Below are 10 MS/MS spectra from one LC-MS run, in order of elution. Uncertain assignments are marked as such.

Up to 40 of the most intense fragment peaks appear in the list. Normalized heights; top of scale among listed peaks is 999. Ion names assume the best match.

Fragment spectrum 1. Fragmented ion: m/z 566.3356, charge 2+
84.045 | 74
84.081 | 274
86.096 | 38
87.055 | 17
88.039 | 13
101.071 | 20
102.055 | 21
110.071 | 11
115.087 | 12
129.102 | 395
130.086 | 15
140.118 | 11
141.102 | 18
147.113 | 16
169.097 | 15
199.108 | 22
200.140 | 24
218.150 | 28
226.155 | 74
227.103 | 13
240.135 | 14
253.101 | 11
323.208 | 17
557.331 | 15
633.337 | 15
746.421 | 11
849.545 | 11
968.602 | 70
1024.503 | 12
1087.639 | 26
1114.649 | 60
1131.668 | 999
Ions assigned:
| m/z | ion |
|---|---|
| 633.337 | y5 |
| 746.421 | y6 +I |
| 849.545 | b7 |
| 557.331 | precursor-H2O²⁺ |
| 1131.668 | precursor |
| 84.081 | imm K-NH3 |
| 86.096 | imm L/I |
Rank 1: KTRIPPRTY (90%)
Backbone bonds with an ion: 3 of 8
Order not shown by the fragments: K1-R3, P5-R7, T8-Y9

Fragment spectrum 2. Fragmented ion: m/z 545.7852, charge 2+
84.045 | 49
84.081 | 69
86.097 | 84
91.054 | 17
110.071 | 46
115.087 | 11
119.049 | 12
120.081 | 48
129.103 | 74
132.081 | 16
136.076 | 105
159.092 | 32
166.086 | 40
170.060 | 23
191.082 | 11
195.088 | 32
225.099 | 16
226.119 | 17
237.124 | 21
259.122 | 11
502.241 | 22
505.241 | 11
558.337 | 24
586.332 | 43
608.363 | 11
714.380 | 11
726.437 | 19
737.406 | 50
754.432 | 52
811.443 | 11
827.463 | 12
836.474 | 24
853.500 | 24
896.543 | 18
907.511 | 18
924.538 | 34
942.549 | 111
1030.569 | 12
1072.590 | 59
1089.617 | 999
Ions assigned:
| m/z | ion |
|---|---|
| 166.086 | y1 +F |
| 505.241 | y4 +PQN |
| 586.332 | b5 |
| 811.443 | b7 +PQ |
| 558.337 | a5 |
| 84.045 | imm Q-NH3 |
| 86.097 | imm L/I |
| 120.081 | imm F |
Rank 1: TSRQIPQNF (90%)
Backbone bonds with an ion: 3 of 8
Order not shown by the fragments: T1-I5, P6-Q7

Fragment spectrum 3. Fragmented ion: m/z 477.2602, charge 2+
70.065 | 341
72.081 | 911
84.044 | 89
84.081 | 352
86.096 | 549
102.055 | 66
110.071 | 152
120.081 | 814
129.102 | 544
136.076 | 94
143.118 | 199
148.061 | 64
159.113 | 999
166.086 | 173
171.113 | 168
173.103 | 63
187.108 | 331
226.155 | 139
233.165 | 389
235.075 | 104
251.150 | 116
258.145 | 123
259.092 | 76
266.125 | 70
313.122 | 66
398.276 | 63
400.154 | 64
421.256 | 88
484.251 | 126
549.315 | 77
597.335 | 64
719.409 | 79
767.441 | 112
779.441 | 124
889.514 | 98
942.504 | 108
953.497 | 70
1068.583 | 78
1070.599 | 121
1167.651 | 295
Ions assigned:
| m/z | ion |
|---|---|
| 166.086 | y1 +F |
| 313.122 | y2 +M(+15.99) |
| 400.154 | y3 +S |
| 171.113 | b2 +VA |
| 398.276 | b4 +KV |
| 719.409 | y7-CH4SO |
| 143.118 | a2 |
| 72.081 | imm V |
| 84.081 | imm K-NH3 |
| 120.081 | imm F |
Rank 1: VAKVGVSM(+15.99)F (99%)
Backbone bonds with an ion: 5 of 8
Order not shown by the fragments: V1-A2, K3-V4, G5-V6

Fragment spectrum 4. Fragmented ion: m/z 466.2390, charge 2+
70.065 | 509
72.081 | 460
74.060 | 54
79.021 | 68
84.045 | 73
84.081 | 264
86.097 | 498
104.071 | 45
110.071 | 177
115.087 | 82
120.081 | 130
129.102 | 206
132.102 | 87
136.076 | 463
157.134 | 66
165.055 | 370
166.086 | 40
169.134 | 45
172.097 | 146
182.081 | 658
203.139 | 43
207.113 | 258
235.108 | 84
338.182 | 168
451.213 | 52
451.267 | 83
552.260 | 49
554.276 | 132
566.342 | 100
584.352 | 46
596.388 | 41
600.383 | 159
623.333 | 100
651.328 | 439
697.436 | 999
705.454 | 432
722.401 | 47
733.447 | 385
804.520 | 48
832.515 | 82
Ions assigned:
| m/z | ion |
|---|---|
| 182.081 | y1 +Y |
| 338.182 | b3 +VTH |
| 451.267 | b4 +I |
| 554.276 | b5 +C |
| 651.328 | b6 +P |
| 623.333 | a6 |
| 451.213 | internal HICP |
| 70.065 | imm P |
| 72.081 | imm V |
| 74.060 | imm T |
| 86.097 | imm L/I |
| 110.071 | imm H |
| 136.076 | imm Y |
Rank 1: VTHICPVY (98%)
Backbone bonds with an ion: 5 of 7
Order not shown by the fragments: V1-H3

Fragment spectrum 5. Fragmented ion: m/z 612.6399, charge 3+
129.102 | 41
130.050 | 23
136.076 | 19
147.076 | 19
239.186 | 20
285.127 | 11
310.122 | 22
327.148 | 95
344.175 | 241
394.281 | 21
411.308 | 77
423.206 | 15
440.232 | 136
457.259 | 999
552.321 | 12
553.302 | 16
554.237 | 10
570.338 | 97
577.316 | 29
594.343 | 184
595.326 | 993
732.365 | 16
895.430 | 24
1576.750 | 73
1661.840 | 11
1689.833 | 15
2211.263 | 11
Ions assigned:
| m/z | ion |
|---|---|
| 147.076 | y1 +Q |
| 732.365 | b6 |
| 895.430 | b7 +Y |
| 1576.750 | b13 |
| 1689.833 | b14 +I |
| 130.050 | y1-NH3 |
| 1661.840 | a14 |
| 136.076 | imm Y |
Rank 1: EARDIFYKPFHGDIQ (90%)
Backbone bonds with an ion: 4 of 14
Order not shown by the fragments: E1-F6, K8-D13

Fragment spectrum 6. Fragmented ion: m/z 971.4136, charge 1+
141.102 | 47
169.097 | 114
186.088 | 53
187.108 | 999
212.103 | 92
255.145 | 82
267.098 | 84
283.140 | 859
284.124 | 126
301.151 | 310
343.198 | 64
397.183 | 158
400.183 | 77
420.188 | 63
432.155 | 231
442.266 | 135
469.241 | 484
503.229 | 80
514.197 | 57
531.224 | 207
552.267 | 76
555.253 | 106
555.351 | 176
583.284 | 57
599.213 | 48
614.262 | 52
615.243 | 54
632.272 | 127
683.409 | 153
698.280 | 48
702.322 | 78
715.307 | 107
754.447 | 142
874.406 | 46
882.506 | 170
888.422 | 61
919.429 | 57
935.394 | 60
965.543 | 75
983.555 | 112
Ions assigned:
| m/z | ion |
|---|---|
| 186.088 | b2 +NA |
| 432.155 | b4 +MD |
| 531.224 | b5 +V |
| 632.272 | b6 +T |
| 514.197 | b5-NH3 |
| 614.262 | b6-H2O |
| 615.243 | b6-NH3 |
| 715.307 | b7-H2O |
| 503.229 | a5 |
Rank 1: NAMDVTTGY (90%)
Backbone bonds with an ion: 4 of 8
Order not shown by the fragments: N1-A2, M3-D4, T7-Y9

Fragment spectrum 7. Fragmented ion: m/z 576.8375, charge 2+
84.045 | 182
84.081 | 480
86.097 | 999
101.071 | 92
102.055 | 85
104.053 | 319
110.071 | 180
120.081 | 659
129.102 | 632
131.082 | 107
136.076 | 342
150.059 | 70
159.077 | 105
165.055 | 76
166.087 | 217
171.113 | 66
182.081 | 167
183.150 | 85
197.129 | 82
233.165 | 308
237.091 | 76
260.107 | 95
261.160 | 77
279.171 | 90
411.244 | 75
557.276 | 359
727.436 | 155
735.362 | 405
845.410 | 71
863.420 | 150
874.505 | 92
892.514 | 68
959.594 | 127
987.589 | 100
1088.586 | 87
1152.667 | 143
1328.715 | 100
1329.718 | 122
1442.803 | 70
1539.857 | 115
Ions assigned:
| m/z | ion |
|---|---|
| 166.087 | y1 +F |
| 279.171 | y2 +L |
| 892.514 | y7 |
| 261.160 | b2 +FI |
| 874.505 | b7 |
| 987.589 | b8 +L |
| 233.165 | a2 |
| 959.594 | a8 |
| 1152.667 | precursor |
| 84.045 | imm E-H2O |
| 84.081 | imm K-NH3 |
| 86.097 | imm L/I |
| 102.055 | imm E |
| 120.081 | imm F |
Rank 1: FIKKDLELF (90%)
Backbone bonds with an ion: 3 of 8
Order not shown by the fragments: F1-I2, K3-E7

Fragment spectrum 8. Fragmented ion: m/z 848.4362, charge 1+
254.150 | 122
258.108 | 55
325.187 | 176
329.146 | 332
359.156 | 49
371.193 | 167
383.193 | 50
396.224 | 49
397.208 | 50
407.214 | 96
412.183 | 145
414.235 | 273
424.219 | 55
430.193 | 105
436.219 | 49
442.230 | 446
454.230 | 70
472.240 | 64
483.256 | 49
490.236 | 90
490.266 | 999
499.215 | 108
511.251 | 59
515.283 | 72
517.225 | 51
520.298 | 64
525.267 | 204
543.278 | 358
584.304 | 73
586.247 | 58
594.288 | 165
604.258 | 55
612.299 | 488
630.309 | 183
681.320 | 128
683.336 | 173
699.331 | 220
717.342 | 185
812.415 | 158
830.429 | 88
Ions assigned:
| m/z | ion |
|---|---|
| 520.298 | y5 |
| 258.108 | b2 +EQ |
| 329.146 | b3 +A |
| 430.193 | b4 +T |
| 543.278 | b5 +I |
| 630.309 | b6 +S |
| 717.342 | b7 +S |
| 412.183 | b4-H2O |
| 525.267 | b5-H2O |
| 612.299 | b6-H2O |
| 699.331 | b7-H2O |
| 515.283 | a5 |
| 830.429 | precursor-H2O |
| 414.235 | internal QATI |
Rank 1: EQATISSL (50%); alternatively AAADITSSL (30%); alternatively NVDLTSSI (10%)
The evidence is split between these peptides.

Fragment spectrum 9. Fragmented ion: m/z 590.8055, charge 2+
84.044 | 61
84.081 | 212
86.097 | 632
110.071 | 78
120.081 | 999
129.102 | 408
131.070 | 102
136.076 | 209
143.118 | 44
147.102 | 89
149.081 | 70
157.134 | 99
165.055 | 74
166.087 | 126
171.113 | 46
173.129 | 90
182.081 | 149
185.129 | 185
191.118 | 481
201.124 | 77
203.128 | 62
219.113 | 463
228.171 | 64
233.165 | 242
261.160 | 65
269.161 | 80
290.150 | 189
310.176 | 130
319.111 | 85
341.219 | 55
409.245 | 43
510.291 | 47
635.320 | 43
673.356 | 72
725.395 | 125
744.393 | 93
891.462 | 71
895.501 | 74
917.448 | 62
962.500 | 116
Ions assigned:
| m/z | ion |
|---|---|
| 182.081 | y1 +Y |
| 310.176 | y2 +K |
| 409.245 | y3 +V |
| 510.291 | y4 +T |
| 673.356 | y5 +Y |
| 744.393 | y6 +A |
| 891.462 | y7 +F |
| 962.500 | y8 +A |
| 219.113 | b2 +FA |
| 290.150 | b3 +A |
| 191.118 | a2 |
| 173.129 | internal TV-CO |
| 201.124 | internal TV |
| 228.171 | internal VK |
| 84.081 | imm K-NH3 |
| 120.081 | imm F |
| 136.076 | imm Y |
Rank 1: FAAFAYTVKY (99%)
Backbone bonds with an ion: 8 of 9
Order not shown by the fragments: F1-A2

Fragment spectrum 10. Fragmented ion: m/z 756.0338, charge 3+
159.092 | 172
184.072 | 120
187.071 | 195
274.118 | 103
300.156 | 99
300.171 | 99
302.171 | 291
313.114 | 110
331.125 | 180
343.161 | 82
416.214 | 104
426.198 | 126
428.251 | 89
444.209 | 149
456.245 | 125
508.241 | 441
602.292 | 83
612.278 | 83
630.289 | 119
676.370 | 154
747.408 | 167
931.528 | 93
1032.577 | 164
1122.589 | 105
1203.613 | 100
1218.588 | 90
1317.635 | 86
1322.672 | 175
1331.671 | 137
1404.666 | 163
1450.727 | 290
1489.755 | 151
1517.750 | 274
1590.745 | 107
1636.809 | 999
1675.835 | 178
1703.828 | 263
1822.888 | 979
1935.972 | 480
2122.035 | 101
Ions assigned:
| m/z | ion |
|---|---|
| 1122.589 | y10 |
| 1322.672 | y12 +AE |
| 1450.727 | y13 +Q |
| 1636.809 | y14 +W |
| 1822.888 | y15 +W |
| 1935.972 | y16 +L |
| 2122.035 | y18 +GE |
| 331.125 | b4 |
| 444.209 | b5 +L |
| 630.289 | b6 +W |
| 184.072 | b3-H2O |
| 313.114 | b4-H2O |
| 426.198 | b5-H2O |
| 612.278 | b6-H2O |
| 416.214 | a5 |
| 602.292 | a6 |
| 187.071 | internal GE |
| 274.118 | internal SW |
| 300.156 | internal GEL |
| 300.171 | internal LW |
| 159.092 | imm W |
Rank 1: GSGELWWQAERASSSKSWIT (90%)
Backbone bonds with an ion: 7 of 19
Order not shown by the fragments: G1-S2, G3-E4, A9-E10, R11-T20

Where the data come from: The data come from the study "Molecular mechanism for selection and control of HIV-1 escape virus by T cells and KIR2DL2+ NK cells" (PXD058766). Species listed for the study: Homo sapiens and Human immunodeficiency virus 1. HLA class I-peptide complexes immunoprecipitated with W6/32 from infected cells, acid-eluted, RP-HPLC pre-fractionated into odd/even pools; nanoLC C18 60 min gradient, Q Exactive HF-X DDA, HCD. Sample conditions: strain: CD4.221-C*12:02; material: B lymphoblastoid cells; treatment: HIV-1 NL4-3 PolV472A infection; genotype: virus Pol V472A mutant; time: 3 days post infection; extract: HLA class I peptides (W6/32 immunoprecipitation); fraction: even fraction pool. Which protease was used? None; the peptides were measured undigested.